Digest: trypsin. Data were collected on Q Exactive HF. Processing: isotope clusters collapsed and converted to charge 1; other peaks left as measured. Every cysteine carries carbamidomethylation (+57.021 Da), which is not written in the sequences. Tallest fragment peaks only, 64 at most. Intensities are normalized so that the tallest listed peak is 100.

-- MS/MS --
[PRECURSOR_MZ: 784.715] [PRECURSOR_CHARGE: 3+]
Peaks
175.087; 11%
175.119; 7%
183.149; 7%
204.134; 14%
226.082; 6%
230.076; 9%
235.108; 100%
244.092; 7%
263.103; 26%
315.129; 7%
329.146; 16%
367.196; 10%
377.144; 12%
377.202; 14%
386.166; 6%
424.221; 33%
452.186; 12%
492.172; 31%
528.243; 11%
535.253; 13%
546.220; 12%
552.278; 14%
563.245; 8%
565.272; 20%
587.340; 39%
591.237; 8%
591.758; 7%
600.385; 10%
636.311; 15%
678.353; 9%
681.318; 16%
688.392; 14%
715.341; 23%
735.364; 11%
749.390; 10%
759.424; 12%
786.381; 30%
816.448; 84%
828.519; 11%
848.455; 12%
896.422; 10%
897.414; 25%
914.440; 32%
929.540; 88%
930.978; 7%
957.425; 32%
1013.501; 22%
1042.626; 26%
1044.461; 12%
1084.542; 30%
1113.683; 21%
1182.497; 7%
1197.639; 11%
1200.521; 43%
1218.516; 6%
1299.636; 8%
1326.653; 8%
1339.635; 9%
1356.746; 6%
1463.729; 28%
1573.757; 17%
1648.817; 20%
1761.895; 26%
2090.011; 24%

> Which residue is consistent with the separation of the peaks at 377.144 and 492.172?
Spacing 115.028 -> aspartate (D), residue mass 115.027.

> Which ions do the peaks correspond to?
204.134 y2+ +GK, 367.196 y3+ +Y, 424.221 y4+ +G, 552.278 y5+ +Q, 715.341 y6+ +Y, 786.381 y7+ +A, 914.440 y8+ +Q, 1013.501 y9+ +V, 1084.542 y10+ +A, 1197.639 y11+ +L, 1326.653 y12+ +E, 1463.729 y13+ +H, 1648.817 y15+ +GQ, 1761.895 y16+ +I, 930.978 y17++ +V, 2090.011 y19+ +ND, 263.103 b2+ +DF, 377.144 b3+ +N, 492.172 b4+ +D, 591.237 b5+ +V, 1339.635 b12+, 535.253 y5-NH3+, 897.414 y8-NH3+, 1573.757 y14-H2O+, 235.108 a2+, 563.245 a5+, 230.076 int. ND, 329.146 int. NDV, 452.186 int. GQHE

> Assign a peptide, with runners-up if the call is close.
  DFNDVIGQHELAVQAYQGYGK - 0.99

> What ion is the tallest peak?
m/z 235.108 is labelled a2+, which refers to the first 2 residues (DF), charge 1+, minus CO.

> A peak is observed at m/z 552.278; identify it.
m/z 552.278, ion y5+, the last 5 residues (QGYGK), charge 1+.

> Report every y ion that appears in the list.
y2, y3, y4, y5, y6, y7, y8, y9, y10, y11, y12, y13, y15, y16, y17 and y19.

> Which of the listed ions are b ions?
b2, b3, b4, b5 and b12.